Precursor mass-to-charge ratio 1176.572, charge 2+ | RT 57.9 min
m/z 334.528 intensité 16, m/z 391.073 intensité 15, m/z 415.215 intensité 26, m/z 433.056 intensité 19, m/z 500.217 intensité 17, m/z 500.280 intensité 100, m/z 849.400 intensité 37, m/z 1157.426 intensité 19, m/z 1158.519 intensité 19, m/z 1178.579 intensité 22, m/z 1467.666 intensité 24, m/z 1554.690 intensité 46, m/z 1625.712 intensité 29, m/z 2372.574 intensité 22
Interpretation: ITAELQAASSSDSK[GG]SFDPVER
Estimated probability: 90%
Modified residues: a diglycine remnant of ubiquitin on K14
Elemental formula: C98H158N28O39
Calculated monoisotopic mass: 2351.1241 Da
Bond coverage: 7 of 20
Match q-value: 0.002
Residues the ladder does not order: I1-E4, L5-A7, S10-D12, S13-K14, S15-D17, P18-R21
Fragment annotation:
415.215 b4
500.280 y4
849.400 y7
1178.579 y9
1467.666 y12
1554.690 y13
1625.712 y14

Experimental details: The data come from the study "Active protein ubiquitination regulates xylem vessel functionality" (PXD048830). Taxon: Arabidopsis thaliana. Arabidopsis seedlings carrying inducible VND7-VP16-GR, vector control, and seiv6 or seiv9 suppressor mutants were treated with dexamethasone or DMSO for 6 h. Ubiquitinated peptides were enriched and profiled to see how VND7 induction changes ubiquitination and how seiv mutations disturb it. Sample conditions: material: seedling; treatment: dexamethasone (DEX); dose: 10 uM; time: 6 h; medium: Murashige and Skoog medium; extract: ubiquitin remnant (K-ε-GG) peptide immunoprecipitation. Digestion enzyme: trypsin. Spectra from Q Exactive Plus, fragmentation method HCD.